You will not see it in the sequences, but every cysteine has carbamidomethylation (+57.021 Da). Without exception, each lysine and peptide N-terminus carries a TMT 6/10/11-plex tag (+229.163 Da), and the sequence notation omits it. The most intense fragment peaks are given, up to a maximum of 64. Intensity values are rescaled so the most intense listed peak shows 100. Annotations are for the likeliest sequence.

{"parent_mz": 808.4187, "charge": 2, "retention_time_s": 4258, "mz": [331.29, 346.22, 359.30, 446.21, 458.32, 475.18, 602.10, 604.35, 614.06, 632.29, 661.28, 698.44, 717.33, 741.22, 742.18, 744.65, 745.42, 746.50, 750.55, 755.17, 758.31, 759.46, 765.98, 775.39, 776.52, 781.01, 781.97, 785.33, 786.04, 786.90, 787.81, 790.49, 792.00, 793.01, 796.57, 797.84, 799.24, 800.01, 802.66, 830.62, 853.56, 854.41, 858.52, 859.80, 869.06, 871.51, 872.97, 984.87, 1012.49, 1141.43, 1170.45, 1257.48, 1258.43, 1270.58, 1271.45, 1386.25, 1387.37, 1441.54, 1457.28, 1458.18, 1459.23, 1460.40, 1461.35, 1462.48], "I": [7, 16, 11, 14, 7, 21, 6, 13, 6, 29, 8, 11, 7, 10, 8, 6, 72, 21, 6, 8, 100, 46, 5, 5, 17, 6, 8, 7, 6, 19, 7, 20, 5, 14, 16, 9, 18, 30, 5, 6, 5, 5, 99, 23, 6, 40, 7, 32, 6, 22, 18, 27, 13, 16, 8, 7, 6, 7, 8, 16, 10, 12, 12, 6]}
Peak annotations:
- 758.31: y7
- 858.52: b5
- 745.42: b4
- 759.46: y7 isotope
- 871.51: y8
- 984.87: y9
- 632.29: b3
- 1257.48: y11
- 1141.43: b8
- 746.50: b4 isotope
- 475.18: y4
- 799.24: precursor-H2O^2+
- 1170.45: y10
- 346.22: y3
- 1270.58: b9
- 446.21: b2
- 604.35: y5 or a3
- 1258.43: y11 isotope
- 359.30: b1
- 741.22: y7-NH3
- 661.28: y6
- 1271.45: b9 isotope
- 717.33: a4
- 1441.54: b11
- 830.62: a5
- 1012.49: b7
- 853.56: y8-H2O
Plausible peptides:
- ESWLLPGEEGNR (0.99)
Precursor mass error: +1.5 ppm
Backbone bonds with an ion: 10 of 11
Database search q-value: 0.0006
Precursor neutral mass: 1614.823 Da
Stretches of unproven order: G10-N11

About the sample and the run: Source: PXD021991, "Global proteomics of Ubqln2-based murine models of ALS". Species in the dataset: Homo sapiens and Mus musculus. Sample conditions: material: hippocampus; tmt channels: Ubqln2 knockout and wild type littermates mixed; method: TMT10-plex SPS-MS3, Orbitrap Fusion; fraction: 2. Digestion enzyme: trypsin. MS/MS fragmentation: CID. Fragment masses are of low resolution, good to about 0.5 m/z.